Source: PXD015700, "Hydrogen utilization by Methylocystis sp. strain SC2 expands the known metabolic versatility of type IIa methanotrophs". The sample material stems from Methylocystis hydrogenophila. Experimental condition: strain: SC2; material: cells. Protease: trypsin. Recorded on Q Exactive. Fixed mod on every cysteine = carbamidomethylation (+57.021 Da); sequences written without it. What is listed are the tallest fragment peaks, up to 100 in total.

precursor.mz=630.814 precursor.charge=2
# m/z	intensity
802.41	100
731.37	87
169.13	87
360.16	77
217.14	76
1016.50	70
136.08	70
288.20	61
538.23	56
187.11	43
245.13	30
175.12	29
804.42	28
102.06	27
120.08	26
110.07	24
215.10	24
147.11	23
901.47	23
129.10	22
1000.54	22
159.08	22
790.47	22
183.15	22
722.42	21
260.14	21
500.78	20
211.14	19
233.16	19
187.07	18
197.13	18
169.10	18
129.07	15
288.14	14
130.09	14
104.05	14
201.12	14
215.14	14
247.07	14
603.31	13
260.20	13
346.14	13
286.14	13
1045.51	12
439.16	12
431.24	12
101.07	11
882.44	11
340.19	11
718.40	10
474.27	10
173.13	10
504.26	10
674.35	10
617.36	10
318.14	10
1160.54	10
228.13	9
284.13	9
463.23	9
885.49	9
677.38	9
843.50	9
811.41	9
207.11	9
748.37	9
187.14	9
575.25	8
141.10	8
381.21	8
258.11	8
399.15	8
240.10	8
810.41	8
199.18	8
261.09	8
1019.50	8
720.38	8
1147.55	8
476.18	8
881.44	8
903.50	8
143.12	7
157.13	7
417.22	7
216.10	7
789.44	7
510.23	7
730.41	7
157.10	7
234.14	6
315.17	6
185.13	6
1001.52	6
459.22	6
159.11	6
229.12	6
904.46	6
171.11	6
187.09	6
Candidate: LMDVAGAEADLR
How sure: high
Matched intensity: 37% | Bonds covered: 10 of 11 | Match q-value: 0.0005 | Precursor neutral mass: 1259.613 Da | Residues the ladder does not order: A9-D10
Identified fragments:
y1: 175.12
y2: 288.20
y4: 474.27
y5: 603.31
y6: 674.35
y7: 731.37
y8: 802.41
y9: 901.47
y10: 1016.50
y11: 1147.55
b2: 245.13
b3: 360.16
b4: 459.22
a2: 217.14
internal-VAG: 228.13
internal-GAE-18: 240.10
internal-GAE: 258.11
internal-DVA: 286.14
internal-MDV: 346.14
imm(E): 102.06
imm(M): 104.05